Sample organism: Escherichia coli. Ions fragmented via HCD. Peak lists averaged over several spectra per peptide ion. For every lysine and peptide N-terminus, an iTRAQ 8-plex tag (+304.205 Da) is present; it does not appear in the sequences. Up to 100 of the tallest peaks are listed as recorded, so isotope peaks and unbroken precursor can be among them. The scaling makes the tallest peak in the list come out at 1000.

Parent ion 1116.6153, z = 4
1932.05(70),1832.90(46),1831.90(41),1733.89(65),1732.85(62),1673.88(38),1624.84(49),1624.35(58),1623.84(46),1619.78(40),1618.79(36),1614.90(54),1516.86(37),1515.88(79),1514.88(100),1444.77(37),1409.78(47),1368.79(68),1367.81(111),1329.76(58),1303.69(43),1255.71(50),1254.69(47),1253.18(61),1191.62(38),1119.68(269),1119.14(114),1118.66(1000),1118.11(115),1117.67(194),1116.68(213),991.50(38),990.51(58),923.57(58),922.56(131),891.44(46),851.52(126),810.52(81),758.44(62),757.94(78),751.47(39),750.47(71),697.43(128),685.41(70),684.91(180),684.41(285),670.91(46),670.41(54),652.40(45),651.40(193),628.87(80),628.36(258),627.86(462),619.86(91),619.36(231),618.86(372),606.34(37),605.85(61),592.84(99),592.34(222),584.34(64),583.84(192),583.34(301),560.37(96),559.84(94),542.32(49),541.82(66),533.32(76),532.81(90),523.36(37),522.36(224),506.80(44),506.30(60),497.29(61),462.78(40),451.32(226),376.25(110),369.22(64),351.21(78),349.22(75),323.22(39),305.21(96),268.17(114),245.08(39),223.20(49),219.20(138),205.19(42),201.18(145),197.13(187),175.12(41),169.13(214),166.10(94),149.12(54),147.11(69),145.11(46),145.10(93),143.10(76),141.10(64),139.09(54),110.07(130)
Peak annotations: 110.07 imm H, 169.13 int(VP-CO), 197.13 int(VP), 245.08 int(DE), 268.17 int(PVA), 305.21 tag ion, 349.22 b4 2+, 369.22 int(PVAT), 376.25 b1, 451.32 y1, 462.78 b7 2+, 497.29 b8-H2O 2+, 506.30 b8 2+, 506.80 b8 2+ isotope, 522.36 y2, 523.36 y2 isotope, 532.81 b9-H2O 2+, 533.32 b9-H2O 2+ isotope, 541.82 b9 2+, 542.32 b9 2+ isotope, 559.84 y8 2+, 560.37 b3, 583.34 b10-H2O 2+, 583.84 b10-H2O 2+ isotope, 584.34 b10-H2O 2+ 2nd isotope, 592.34 b10 2+, 592.84 b10 2+ isotope, 618.86 b11-H2O 2+, 619.36 b11-H2O 2+ isotope, 619.86 b11-H2O 2+ 2nd isotope, 627.86 b11 2+, 628.36 b11 2+ isotope, 628.87 b11 2+ 2nd isotope, 651.40 y3, 652.40 y3 isotope, 684.41 b12 2+, 684.91 b12 2+ isotope, 685.41 b12 2+ 2nd isotope, 697.43 b4, 750.47 y4, 751.47 y4 isotope, 757.94 b13 2+, 758.44 b13 2+ isotope, 810.52 b5, 851.52 y5, 922.56 y6, 923.57 y6 isotope, 1367.81 b12, 1368.79 b12 isotope, 1514.88 b13, 1515.88 b13 isotope, 1623.84 b31 2+, 1624.35 b31 2+ isotope, 1624.84 b31 2+ 2nd isotope
Peptide matches:
1. AIAHLGGSATAIFPAGGATGEHLVSLLADENVPVATVEAK [99%]
Mods: only the fixed ones
Theoretical neutral mass: 4462.4321 Da
Source protein: ATP-dependent 6-phosphofructokinase isozyme 2 (pfkB, P06999)
Residues whose order the peaks leave open: I2-A3, P14-N31, P33-V34